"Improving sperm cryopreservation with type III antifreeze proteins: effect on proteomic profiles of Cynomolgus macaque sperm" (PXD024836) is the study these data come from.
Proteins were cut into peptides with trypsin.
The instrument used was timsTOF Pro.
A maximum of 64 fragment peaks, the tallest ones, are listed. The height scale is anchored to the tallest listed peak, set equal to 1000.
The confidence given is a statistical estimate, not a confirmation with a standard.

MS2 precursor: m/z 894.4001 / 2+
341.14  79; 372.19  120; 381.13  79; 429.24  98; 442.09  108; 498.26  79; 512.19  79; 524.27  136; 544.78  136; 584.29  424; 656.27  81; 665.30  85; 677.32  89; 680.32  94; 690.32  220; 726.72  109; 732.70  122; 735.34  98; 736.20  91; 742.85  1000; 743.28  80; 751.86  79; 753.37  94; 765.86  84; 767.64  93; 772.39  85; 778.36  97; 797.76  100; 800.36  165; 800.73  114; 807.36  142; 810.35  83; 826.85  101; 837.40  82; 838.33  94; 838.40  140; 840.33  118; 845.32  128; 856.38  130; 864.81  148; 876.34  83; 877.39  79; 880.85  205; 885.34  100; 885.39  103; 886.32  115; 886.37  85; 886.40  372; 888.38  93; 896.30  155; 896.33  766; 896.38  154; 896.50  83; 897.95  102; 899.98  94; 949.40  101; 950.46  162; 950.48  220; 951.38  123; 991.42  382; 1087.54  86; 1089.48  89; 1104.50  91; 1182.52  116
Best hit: STDPENGHLFNC(cam)IQR - 50%; alternatively STDPENGHIFNC(cam)IQR - 50%
These differ only by I and L, which have the same mass.
Assigned peaks under the best match: 690.32 (y5+) | 837.40 (y6+) | 950.48 (y7+) | 1087.54 (y8+) | 742.85 (y12++) | 800.36 (y13++) | 838.33 (b8+) | 807.36 (b14++) | 512.19 (b5-H2O+) | 885.39 (parent-H2O++)